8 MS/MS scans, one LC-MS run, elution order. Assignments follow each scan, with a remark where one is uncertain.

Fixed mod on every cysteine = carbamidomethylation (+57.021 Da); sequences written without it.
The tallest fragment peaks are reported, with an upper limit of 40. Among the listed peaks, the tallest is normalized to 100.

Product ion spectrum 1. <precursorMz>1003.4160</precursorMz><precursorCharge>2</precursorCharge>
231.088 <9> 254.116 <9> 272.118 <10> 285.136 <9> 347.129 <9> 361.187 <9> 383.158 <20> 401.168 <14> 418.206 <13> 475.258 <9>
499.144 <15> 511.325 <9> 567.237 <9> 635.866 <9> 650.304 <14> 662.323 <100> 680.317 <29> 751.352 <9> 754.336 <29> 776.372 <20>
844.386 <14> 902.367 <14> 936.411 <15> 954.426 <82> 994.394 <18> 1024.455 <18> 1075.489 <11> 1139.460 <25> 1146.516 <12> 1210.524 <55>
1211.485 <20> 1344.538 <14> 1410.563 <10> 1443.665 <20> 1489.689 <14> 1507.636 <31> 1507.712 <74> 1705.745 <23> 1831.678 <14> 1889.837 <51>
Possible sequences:
- TTS[Phospho]EPSLADM[Oxidation]TNPFGGER, probability 85%
- TT[Phospho]SEPSLADM[Oxidation]TNPFGGER, probability 5%
- T[Phospho]TSEPSLADM[Oxidation]TNPFGGER, probability 5%
These differ only in where the modification sits.
Annotated peaks under the best match:
231.088 <9>(unknown) 254.116 <9>(unknown) 272.118 <10>(unknown) 285.136 <9>(unknown) 347.129 <9>(unknown) 361.187 <9>(y3) 383.158 <20>(unknown) 401.168 <14>(b4-H3PO4) 418.206 <13>(y4) 475.258 <9>(unknown)
499.144 <15>(b4) 511.325 <9>(unknown) 567.237 <9>(unknown) 635.866 <9>(unknown) 650.304 <14>(unknown) 662.323 <100>(y6) 680.317 <29>(unknown) 751.352 <9>(unknown) 754.336 <29>(y14++) 776.372 <20>(y7)
844.386 <14>(unknown) 902.367 <14>(y16++) 936.411 <15>(unknown) 954.426 <82>(p-H3PO4++) 994.394 <18>(p-H2O++) 1024.455 <18>(y9) 1075.489 <11>(y10-CH4SO) 1139.460 <25>(y10) 1146.516 <12>(y11-CH4SO) 1210.524 <55>(y11)
1211.485 <20>(unknown) 1344.538 <14>(unknown) 1410.563 <10>(unknown) 1443.665 <20>(unknown) 1489.689 <14>(y14-H2O) 1507.636 <31>(unknown) 1507.712 <74>(y14) 1705.745 <23>(y16-H3PO4) 1831.678 <14>(b17) 1889.837 <51>(unknown)

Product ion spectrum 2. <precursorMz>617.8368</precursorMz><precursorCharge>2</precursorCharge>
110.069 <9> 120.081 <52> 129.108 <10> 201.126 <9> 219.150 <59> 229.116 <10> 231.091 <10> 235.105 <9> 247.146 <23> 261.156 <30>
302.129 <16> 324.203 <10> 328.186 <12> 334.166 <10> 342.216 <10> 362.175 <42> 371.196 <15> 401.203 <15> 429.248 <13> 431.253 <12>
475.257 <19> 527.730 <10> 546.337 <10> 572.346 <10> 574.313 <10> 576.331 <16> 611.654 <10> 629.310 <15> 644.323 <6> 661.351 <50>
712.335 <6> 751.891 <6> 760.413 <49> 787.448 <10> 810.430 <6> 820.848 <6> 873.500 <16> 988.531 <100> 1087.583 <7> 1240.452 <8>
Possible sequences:
- FVDLVTEAVNK, probability 99%
Annotated peaks:
110.069 <9>(unknown) 120.081 <52>(imm. F) 129.108 <10>(unknown) 201.126 <9>(unknown) 219.150 <59>(a2) 229.116 <10>(DL internal) 231.091 <10>(unknown) 235.105 <9>(unknown) 247.146 <23>(b2) 261.156 <30>(y2)
302.129 <16>(unknown) 324.203 <10>(unknown) 328.186 <12>(VDL internal) 334.166 <10>(unknown) 342.216 <10>(y3-H2O) 362.175 <42>(b3) 371.196 <15>(unknown) 401.203 <15>(VTEA internal) 429.248 <13>(unknown) 431.253 <12>(y4)
475.257 <19>(b4) 527.730 <10>(unknown) 546.337 <10>(unknown) 572.346 <10>(unknown) 574.313 <10>(b5) 576.331 <16>(unknown) 611.654 <10>(unknown) 629.310 <15>(unknown) 644.323 <6>(y6-NH3) 661.351 <50>(y6)
712.335 <6>(unknown) 751.891 <6>(unknown) 760.413 <49>(y7) 787.448 <10>(unknown) 810.430 <6>(unknown) 820.848 <6>(unknown) 873.500 <16>(y8) 988.531 <100>(y9) 1087.583 <7>(y10) 1240.452 <8>(unknown)

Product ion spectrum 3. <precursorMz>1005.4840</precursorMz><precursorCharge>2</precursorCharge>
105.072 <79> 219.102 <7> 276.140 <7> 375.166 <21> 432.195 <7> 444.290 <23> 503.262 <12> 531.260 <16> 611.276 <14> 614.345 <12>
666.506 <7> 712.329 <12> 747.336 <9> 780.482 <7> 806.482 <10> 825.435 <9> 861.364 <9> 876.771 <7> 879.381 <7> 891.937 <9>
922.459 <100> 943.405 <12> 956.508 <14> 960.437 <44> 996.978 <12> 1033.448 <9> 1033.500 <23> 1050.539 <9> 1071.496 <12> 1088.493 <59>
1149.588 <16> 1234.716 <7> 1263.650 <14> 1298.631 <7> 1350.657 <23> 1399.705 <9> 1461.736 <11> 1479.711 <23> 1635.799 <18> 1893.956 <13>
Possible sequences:
- NIM[Oxidation]GVESNVQPLTS[Phospho]PLSK, probability 90%
- NIM[Oxidation]GVESNVQPLTSPLS[Phospho]K, probability 10%
These differ only in where the modification sits.
Annotated peaks under the best match:
105.072 <79>(unknown) 219.102 <7>(unknown) 276.140 <7>(unknown) 375.166 <21>(b3) 432.195 <7>(b4) 444.290 <23>(y4) 503.262 <12>(a5) 531.260 <16>(b5) 611.276 <14>(y5) 614.345 <12>(y6-H3PO4)
666.506 <7>(unknown) 712.329 <12>(y6) 747.336 <9>(b7) 780.482 <7>(unknown) 806.482 <10>(unknown) 825.435 <9>(unknown) 861.364 <9>(b8) 876.771 <7>(unknown) 879.381 <7>(unknown) 891.937 <9>(y16++)
922.459 <100>(y8) 943.405 <12>(b9-NH3) 956.508 <14>(p-H3PO4++) 960.437 <44>(b9) 996.978 <12>(p-NH3++) 1033.448 <9>(unknown) 1033.500 <23>(y9-NH3) 1050.539 <9>(y9) 1071.496 <12>(b10-NH3) 1088.493 <59>(b10)
1149.588 <16>(y10) 1234.716 <7>(unknown) 1263.650 <14>(y11) 1298.631 <7>(b12) 1350.657 <23>(y12) 1399.705 <9>(b13) 1461.736 <11>(unknown) 1479.711 <23>(y13) 1635.799 <18>(y15) 1893.956 <13>(unknown)

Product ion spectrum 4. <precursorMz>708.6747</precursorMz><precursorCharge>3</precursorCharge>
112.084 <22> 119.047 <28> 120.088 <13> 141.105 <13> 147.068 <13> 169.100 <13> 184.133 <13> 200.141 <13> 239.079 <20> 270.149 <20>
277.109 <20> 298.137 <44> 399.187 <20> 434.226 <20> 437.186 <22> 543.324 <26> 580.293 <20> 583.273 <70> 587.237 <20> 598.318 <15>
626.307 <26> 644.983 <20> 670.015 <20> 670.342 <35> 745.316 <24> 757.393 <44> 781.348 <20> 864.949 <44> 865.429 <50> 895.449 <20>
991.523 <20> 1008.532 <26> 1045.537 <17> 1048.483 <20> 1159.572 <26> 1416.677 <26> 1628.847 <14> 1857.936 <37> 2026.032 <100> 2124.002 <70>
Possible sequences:
- S[Phospho]VETNILQSLM[Oxidation]TKPDHSK, probability 90%
Annotated peaks:
112.084 <22>(unknown) 119.047 <28>(unknown) 120.088 <13>(unknown) 141.105 <13>(unknown) 147.068 <13>(unknown) 169.100 <13>(b2-H3PO4) 184.133 <13>(unknown) 200.141 <13>(unknown) 239.079 <20>(a2) 270.149 <20>(unknown)
277.109 <20>(unknown) 298.137 <44>(b3-H3PO4) 399.187 <20>(b4-H3PO4) 434.226 <20>(unknown) 437.186 <22>(unknown) 543.324 <26>(unknown) 580.293 <20>(y10++) 583.273 <70>(y5) 587.237 <20>(unknown) 598.318 <15>(unknown)
626.307 <26>(b6-H3PO4) 644.983 <20>(unknown) 670.015 <20>(unknown) 670.342 <35>(unknown) 745.316 <24>(unknown) 757.393 <44>(y13++) 781.348 <20>(unknown) 864.949 <44>(y15++) 865.429 <50>(unknown) 895.449 <20>(unknown)
991.523 <20>(unknown) 1008.532 <26>(unknown) 1045.537 <17>(unknown) 1048.483 <20>(unknown) 1159.572 <26>(y10) 1416.677 <26>(unknown) 1628.847 <14>(unknown) 1857.936 <37>(y16) 2026.032 <100>(unknown) 2124.002 <70>(p)

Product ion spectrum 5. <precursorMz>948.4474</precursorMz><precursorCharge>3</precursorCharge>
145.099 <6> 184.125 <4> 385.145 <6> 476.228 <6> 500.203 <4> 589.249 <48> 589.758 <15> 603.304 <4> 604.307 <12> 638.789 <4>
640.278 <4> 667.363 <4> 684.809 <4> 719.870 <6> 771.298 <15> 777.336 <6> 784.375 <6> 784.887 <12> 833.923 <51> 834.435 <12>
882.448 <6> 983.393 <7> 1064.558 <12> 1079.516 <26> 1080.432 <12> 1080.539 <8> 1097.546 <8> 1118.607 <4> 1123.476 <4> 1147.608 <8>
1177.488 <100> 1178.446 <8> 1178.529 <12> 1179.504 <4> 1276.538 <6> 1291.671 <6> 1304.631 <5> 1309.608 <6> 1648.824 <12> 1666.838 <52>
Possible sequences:
- KPHTSTADLLTWSEVPPPDS[Phospho]PSSASR, probability 85%
Annotated peaks:
145.099 <6>(unknown) 184.125 <4>(unknown) 385.145 <6>(unknown) 476.228 <6>(unknown) 500.203 <4>(unknown) 589.249 <48>(y11++) 589.758 <15>(unknown) 603.304 <4>(unknown) 604.307 <12>(y6) 638.789 <4>(y12++)
640.278 <4>(unknown) 667.363 <4>(unknown) 684.809 <4>(unknown) 719.870 <6>(b13++) 771.298 <15>(y7) 777.336 <6>(unknown) 784.375 <6>(unknown) 784.887 <12>(unknown) 833.923 <51>(b15++) 834.435 <12>(unknown)
882.448 <6>(b16++) 983.393 <7>(y9) 1064.558 <12>(b10) 1079.516 <26>(y11-H3PO4) 1080.432 <12>(y10) 1080.539 <8>(unknown) 1097.546 <8>(unknown) 1118.607 <4>(unknown) 1123.476 <4>(unknown) 1147.608 <8>(b11-H2O)
1177.488 <100>(y11) 1178.446 <8>(unknown) 1178.529 <12>(unknown) 1179.504 <4>(unknown) 1276.538 <6>(y12) 1291.671 <6>(unknown) 1304.631 <5>(unknown) 1309.608 <6>(y24++) 1648.824 <12>(b15-H2O) 1666.838 <52>(b15)

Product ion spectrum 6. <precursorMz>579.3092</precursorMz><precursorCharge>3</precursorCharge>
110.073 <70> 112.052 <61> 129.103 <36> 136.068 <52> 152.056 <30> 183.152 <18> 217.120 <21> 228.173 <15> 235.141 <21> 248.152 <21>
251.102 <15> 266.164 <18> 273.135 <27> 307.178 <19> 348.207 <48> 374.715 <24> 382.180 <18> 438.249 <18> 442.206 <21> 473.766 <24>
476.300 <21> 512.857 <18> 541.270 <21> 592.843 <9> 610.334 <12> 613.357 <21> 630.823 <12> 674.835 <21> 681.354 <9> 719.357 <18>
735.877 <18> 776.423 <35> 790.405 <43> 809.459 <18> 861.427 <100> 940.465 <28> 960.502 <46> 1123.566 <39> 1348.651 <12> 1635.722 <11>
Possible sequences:
- HKPIHYVAASEDLQK, probability 99%
Annotated peaks:
110.073 <70>(imm. H) 112.052 <61>(unknown) 129.103 <36>(y1-H2O) 136.068 <52>(unknown) 152.056 <30>(unknown) 183.152 <18>(unknown) 217.120 <21>(unknown) 228.173 <15>(unknown) 235.141 <21>(unknown) 248.152 <21>(b2-H2O)
251.102 <15>(unknown) 266.164 <18>(b2) 273.135 <27>(unknown) 307.178 <19>(b5++) 348.207 <48>(unknown) 374.715 <24>(unknown) 382.180 <18>(unknown) 438.249 <18>(b7++) 442.206 <21>(unknown) 473.766 <24>(b8++)
476.300 <21>(b4) 512.857 <18>(unknown) 541.270 <21>(unknown) 592.843 <9>(unknown) 610.334 <12>(PIHYV internal) 613.357 <21>(b5) 630.823 <12>(y11++) 674.835 <21>(b12++) 681.354 <9>(unknown) 719.357 <18>(y6)
735.877 <18>(y13++) 776.423 <35>(b6) 790.405 <43>(y7) 809.459 <18>(unknown) 861.427 <100>(y8) 940.465 <28>(unknown) 960.502 <46>(y9) 1123.566 <39>(y10) 1348.651 <12>(b12) 1635.722 <11>(unknown)

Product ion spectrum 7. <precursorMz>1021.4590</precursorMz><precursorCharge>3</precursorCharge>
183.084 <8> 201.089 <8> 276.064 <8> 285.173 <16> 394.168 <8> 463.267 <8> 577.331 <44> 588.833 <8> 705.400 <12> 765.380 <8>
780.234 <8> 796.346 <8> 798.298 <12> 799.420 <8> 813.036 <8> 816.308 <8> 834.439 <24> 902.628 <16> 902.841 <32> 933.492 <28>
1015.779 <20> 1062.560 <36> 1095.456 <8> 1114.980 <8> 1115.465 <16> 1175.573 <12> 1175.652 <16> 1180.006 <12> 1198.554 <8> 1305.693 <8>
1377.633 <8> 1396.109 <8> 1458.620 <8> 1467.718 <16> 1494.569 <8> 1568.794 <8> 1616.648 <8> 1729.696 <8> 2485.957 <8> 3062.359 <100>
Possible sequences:
- AEAGGDGEEEEKYETYEIEVEQPYGLK, probability 90%
Annotated peaks:
183.084 <8>(unknown) 201.089 <8>(b2) 276.064 <8>(unknown) 285.173 <16>(unknown) 394.168 <8>(unknown) 463.267 <8>(unknown) 577.331 <44>(y5) 588.833 <8>(unknown) 705.400 <12>(y6) 765.380 <8>(unknown)
780.234 <8>(unknown) 796.346 <8>(unknown) 798.298 <12>(b9-H2O) 799.420 <8>(unknown) 813.036 <8>(unknown) 816.308 <8>(b9) 834.439 <24>(y7) 902.628 <16>(unknown) 902.841 <32>(unknown) 933.492 <28>(y8)
1015.779 <20>(p-NH3+++) 1062.560 <36>(y9) 1095.456 <8>(unknown) 1114.980 <8>(b20++) 1115.465 <16>(unknown) 1175.573 <12>(unknown) 1175.652 <16>(y10) 1180.006 <12>(unknown) 1198.554 <8>(unknown) 1305.693 <8>(unknown)
1377.633 <8>(unknown) 1396.109 <8>(y24++) 1458.620 <8>(b26++) 1467.718 <16>(y12) 1494.569 <8>(b14) 1568.794 <8>(y13) 1616.648 <8>(unknown) 1729.696 <8>(unknown) 2485.957 <8>(unknown) 3062.359 <100>(unknown)

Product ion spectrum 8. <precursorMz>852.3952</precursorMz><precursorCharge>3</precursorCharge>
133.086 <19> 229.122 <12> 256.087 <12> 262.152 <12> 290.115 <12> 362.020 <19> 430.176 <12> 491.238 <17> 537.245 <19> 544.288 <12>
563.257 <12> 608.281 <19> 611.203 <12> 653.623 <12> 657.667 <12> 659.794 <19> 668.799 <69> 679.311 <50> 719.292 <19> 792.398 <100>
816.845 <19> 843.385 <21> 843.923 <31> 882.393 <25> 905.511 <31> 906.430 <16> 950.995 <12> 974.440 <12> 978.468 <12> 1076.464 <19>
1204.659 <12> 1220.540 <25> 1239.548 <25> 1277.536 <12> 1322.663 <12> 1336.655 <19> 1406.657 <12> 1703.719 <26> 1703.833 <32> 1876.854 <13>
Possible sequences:
- DGEATT[Phospho]PPKTDIESQILAAM[Oxidation]QSR, probability 65%
- DGEAT[Phospho]TPPKTDIESQILAAM[Oxidation]QSR, probability 20%
These differ only in where the modification sits.
Annotated peaks under the best match:
133.086 <19>(unknown) 229.122 <12>(unknown) 256.087 <12>(unknown) 262.152 <12>(y2) 290.115 <12>(AAM[Oxidation] internal) 362.020 <19>(unknown) 430.176 <12>(unknown) 491.238 <17>(unknown) 537.245 <19>(y4) 544.288 <12>(unknown)
563.257 <12>(unknown) 608.281 <19>(y5) 611.203 <12>(unknown) 653.623 <12>(unknown) 657.667 <12>(unknown) 659.794 <19>(unknown) 668.799 <69>(unknown) 679.311 <50>(y6) 719.292 <19>(unknown) 792.398 <100>(y7)
816.845 <19>(b15-H2O++) 843.385 <21>(unknown) 843.923 <31>(unknown) 882.393 <25>(b16++) 905.511 <31>(unknown) 906.430 <16>(unknown) 950.995 <12>(y17++) 974.440 <12>(b18++) 978.468 <12>(unknown) 1076.464 <19>(unknown)
1204.659 <12>(unknown) 1220.540 <25>(unknown) 1239.548 <25>(unknown) 1277.536 <12>(unknown) 1322.663 <12>(unknown) 1336.655 <19>(unknown) 1406.657 <12>(unknown) 1703.719 <26>(unknown) 1703.833 <32>(unknown) 1876.854 <13>(b17)

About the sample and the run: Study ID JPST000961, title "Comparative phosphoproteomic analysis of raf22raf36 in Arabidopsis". Sample origin: Arabidopsis thaliana. The study examines how the Raf-like kinases Raf36 and Raf22, which act downstream of SnRK2 kinases, shape abscisic acid (ABA) signalling in Arabidopsis. Phosphoproteomes of wild-type and raf22raf36-1 double mutant plants were compared to find proteins phosphorylated downstream of these kinases. The digestion used trypsin. Acquired on TripleTOF 5600.